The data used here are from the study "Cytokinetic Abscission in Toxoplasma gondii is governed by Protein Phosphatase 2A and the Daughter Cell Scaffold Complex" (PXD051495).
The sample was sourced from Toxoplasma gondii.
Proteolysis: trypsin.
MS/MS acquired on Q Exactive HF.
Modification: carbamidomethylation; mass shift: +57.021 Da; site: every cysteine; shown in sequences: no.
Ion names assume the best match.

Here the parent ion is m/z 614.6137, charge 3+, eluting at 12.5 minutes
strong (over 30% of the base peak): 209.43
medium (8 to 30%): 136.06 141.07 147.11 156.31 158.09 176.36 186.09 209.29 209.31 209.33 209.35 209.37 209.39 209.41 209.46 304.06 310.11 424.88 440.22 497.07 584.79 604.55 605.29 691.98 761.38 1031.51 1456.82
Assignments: 147.11: y1+ +K, 605.29: y6+, 761.38: y8+ +GV, 1031.51: y11+ +GVN, 584.79: y12++ +H, 186.09: b2+ +NA, 158.09: a2+
First choice: NAEEETHGVNGVANGTDK - 90%
Calculated mass: 1840.8187 Da | Matched intensity: 20% | Protein's organism: Toxoplasma gondii | Measured neutral mass: 1840.819 Da